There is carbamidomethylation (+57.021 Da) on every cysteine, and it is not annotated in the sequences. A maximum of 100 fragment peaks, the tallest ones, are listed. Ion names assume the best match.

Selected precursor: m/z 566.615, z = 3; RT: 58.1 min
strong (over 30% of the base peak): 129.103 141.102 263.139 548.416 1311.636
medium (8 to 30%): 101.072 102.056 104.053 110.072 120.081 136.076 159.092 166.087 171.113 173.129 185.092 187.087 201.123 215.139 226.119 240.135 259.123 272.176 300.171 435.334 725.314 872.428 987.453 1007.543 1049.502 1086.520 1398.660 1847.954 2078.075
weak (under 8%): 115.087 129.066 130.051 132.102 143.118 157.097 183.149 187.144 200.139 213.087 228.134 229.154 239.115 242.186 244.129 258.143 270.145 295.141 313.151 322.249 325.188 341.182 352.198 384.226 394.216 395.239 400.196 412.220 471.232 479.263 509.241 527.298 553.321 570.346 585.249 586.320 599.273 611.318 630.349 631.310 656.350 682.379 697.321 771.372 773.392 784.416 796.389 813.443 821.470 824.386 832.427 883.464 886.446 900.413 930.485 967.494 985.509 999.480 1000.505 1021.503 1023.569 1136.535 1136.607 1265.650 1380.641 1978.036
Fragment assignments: y1 +F (166.087), y2 +P (263.139), y3 +H (400.196), y4 +A (471.232), y6 +GK (656.350), y7 +D (771.372), y8 +E (900.413), y9 +S (987.453), y10 +V (1086.520), y12 +PQ (1311.636), y13 +S (1398.660), b2 +LW (300.171), y11-NH3++ (599.273), y13-H2O (1380.641), a2 (272.176), internal SPQ-H2O (295.141), internal SPQ (313.151), internal PQV (325.188), internal GKAH (394.216), internal SPQV (412.220), imm Q (101.072), imm E (102.056), imm H (110.072), imm F (120.081), imm W (159.092)
Shortlist:
1. LWSPQVSEDGKAHPF (0.99)
Modified residues: none; Formula: C78H112N20O23; Calculated mass: 1696.8209 Da; Intensity explained: 34%; Bond coverage: 11 of 14; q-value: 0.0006; Source protein: PDZ and LIM domain protein 3 (Pdlim3, O70209); Species: Mus musculus; Precursor neutral mass: 1696.823 Da; Stretches of unproven order: L1-W2, P4-Q5, G10-K11

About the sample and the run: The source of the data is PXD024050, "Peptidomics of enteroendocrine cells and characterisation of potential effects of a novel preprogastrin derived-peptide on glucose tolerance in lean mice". The sample derives from Mus musculus. The peptides were not produced by a protease digestion step. The instrument in this experiment was Q Exactive.